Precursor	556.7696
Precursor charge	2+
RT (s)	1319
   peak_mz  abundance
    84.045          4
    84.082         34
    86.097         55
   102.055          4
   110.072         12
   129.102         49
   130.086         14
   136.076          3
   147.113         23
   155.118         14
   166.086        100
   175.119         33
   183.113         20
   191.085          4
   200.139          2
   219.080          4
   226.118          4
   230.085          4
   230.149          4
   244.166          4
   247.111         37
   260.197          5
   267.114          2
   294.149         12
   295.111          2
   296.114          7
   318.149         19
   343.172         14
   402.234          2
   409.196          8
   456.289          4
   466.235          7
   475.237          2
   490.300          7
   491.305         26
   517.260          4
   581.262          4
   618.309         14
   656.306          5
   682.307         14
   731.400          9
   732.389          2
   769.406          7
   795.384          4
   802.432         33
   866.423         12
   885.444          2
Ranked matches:
* VM(+15.99)ALTDTAM(+15.99)K (99%)
Modified residues: oxidation on M2 and oxidation on M9 | Theoretical neutral mass: 1111.5253 Da | Precursor error: -0.6 ppm | Intensity explained: 55% | Bond coverage: 7 of 9 | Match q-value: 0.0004 | Precursor neutral mass: 1111.525 Da | Order taken from the database: V1-M2, T7-A8
Peaks accounted for: 147.11 y1 | 294.15 y2 | 466.24 y4 | 581.26 y5 | 682.31 y6 | 795.38 y7 | 866.42 y8 | 247.11 b2 | 318.15 b3 | 129.10 y1-18 | 130.09 y1-17 | 230.15 y2-64 | 402.23 y4-64 | 517.26 y5-64 | 618.31 y6-64 | 802.43 y8-64 | 183.11 b2-64 | 84.08 imm K-17 | 86.10 imm L/I

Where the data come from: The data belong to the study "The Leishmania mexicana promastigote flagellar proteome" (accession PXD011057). The sample originates from Leishmania mexicana MHOM/GT/2001/U1103. The study defines the protein composition of the Leishmania mexicana promastigote flagellum. Promastigotes were deflagellated by calcium shock and mechanical shearing; isolated flagella and deflagellated cell bodies were each split into detergent-soluble and detergent-insoluble fractions, and the four fractions were compared by label-free spectral index quantitation (SINQ) to find proteins enriched in each. Experimental condition: run type: fraction series; time: promastigote stage; material: deflagellated cell bodies; extract: detergent-soluble (1% octylglucoside supernatant); fraction: gel slice 3. Cleavage enzyme: trypsin. Mass spectrometer: Q Exactive.